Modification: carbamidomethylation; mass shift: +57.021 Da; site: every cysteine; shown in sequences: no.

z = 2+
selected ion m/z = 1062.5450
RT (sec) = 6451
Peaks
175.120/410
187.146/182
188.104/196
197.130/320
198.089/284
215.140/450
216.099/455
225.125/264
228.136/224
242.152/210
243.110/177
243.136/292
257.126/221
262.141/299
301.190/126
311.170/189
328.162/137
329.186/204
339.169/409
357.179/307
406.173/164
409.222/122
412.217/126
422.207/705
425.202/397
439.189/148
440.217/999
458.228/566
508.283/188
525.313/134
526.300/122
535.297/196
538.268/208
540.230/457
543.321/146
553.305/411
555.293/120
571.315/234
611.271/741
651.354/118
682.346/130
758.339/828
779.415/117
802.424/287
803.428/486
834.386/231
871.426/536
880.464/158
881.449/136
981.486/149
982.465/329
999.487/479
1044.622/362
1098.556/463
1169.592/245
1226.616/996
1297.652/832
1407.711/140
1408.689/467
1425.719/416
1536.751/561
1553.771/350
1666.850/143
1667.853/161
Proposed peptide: ELNTLQQAGAVQLFADYDK (0.99)
Mods: none
Molecular formula: C94H146N24O32
Cleavages seen: 16 of 18
From protein: (S)-3-amino-2-methylpropionate transaminase (A0A8R2ASE3)
Location: 45-63
Taxon: Bombyx mori
Explained peaks: 188.10: int NT-CO, 198.09: int NT-H2O, 215.14: a2, 216.10: int NT, 225.13: b2-H2O, 228.14: int LN, 242.15: int LQ, 243.14: b2, 257.13: int QQ, 262.14: y2, 328.16: int QQA, 329.19: a3, 339.17: b3-H2O, 357.18: b3, 425.20: y3, 440.22: b4-H2O, 458.23: b4, 540.23: y4, 543.32: a5, 553.31: b5-H2O, 571.32: b5, 611.27: y5, 682.35: b6-NH3, 758.34: y6, 871.43: y7, 880.46: b8-H2O, 881.45: b8-NH3, 982.47: y8-NH3, 999.49: y8, 1098.56: y9, 1169.59: y10, 1226.62: y11, 1297.65: y12, 1407.71: y13-H2O, 1408.69: y13-NH3, 1425.72: y13, 1536.75: y14-NH3, 1553.77: y14, 1666.85: y15, 1667.85: y15 M+1

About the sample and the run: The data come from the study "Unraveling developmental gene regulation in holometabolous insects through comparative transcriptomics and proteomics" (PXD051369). Species: Bombyx mori. Sample conditions: material: whole animal; time: egg, freshly laid (white); stage: egg. Digest: trypsin. These are HCD spectra acquired on Orbitrap Exploris 480.